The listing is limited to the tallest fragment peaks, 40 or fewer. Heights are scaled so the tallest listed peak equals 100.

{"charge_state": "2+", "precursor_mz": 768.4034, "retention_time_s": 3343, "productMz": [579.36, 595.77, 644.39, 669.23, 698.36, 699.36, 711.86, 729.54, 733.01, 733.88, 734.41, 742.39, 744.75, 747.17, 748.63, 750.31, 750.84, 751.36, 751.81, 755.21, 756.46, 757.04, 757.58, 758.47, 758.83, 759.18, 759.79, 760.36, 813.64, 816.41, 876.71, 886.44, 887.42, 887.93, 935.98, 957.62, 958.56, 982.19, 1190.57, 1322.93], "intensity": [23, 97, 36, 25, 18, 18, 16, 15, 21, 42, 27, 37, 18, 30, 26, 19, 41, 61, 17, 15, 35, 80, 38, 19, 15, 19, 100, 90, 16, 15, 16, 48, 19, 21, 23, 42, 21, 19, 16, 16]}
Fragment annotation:
b5 579.36
y6 644.39
y7 757.58
y7 isotope 758.47
p-H2O++ 759.79
p-NH3++ 760.36
y8 886.44
y8 isotope 887.42
y9 957.62
y9 isotope 958.56
y12 1322.93
Call: VNSDYAELDVAIVK
Match confidence: 0.90
Alternative assignments: none in contention
Modifications: none
Chemical formula: C68H110N16O24
Monoisotopic mass: 1534.7879 Da
Precursor mass error: +2.8 ppm
Intensity explained: 36%
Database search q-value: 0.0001
Order taken from the database: V1-N2, S3-Y5, D9-K14

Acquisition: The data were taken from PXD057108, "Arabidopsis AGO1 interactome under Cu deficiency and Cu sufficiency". organism=Arabidopsis thaliana. The sample: strain: Col-0; material: seedlings; time: 12 days growth; extract: Strep-Tactin affinity purification of TST-AGO1 complexes. Proteins were subjected to digestion with trypsin. Acquisition: CID on Orbitrap Fusion. The fragment scans are low resolution (about ±0.5 m/z).